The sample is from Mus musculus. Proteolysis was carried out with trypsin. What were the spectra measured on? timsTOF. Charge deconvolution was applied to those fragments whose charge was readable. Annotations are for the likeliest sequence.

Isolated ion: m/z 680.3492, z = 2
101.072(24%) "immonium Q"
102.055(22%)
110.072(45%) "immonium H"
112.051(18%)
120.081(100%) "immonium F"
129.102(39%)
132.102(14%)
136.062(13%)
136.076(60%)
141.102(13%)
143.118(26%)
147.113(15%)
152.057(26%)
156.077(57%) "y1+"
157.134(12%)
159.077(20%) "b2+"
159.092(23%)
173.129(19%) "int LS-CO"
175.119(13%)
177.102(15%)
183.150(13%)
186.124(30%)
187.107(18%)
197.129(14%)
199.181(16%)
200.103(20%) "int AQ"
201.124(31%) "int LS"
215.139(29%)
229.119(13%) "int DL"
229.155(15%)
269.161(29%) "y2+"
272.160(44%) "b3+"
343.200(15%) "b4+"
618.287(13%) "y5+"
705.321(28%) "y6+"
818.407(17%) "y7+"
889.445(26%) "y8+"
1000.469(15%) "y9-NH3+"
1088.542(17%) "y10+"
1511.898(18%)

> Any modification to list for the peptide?
Negative.

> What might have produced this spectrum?
TGIAQALSSFDLH [firm]

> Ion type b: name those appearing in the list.
b2, b3 and b4.

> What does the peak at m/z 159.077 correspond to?
The m/z 159.077 peak is b2+, meaning the first 2 residues (TG), charge 1+.

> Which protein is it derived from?
Proton-coupled zinc antiporter SLC30A8 (Slc30a8, Q8BGG0), residues 331 to 343.

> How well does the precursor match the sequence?
The calculated m/z equals 680.3488; accordingly, the error equals +0.6 ppm.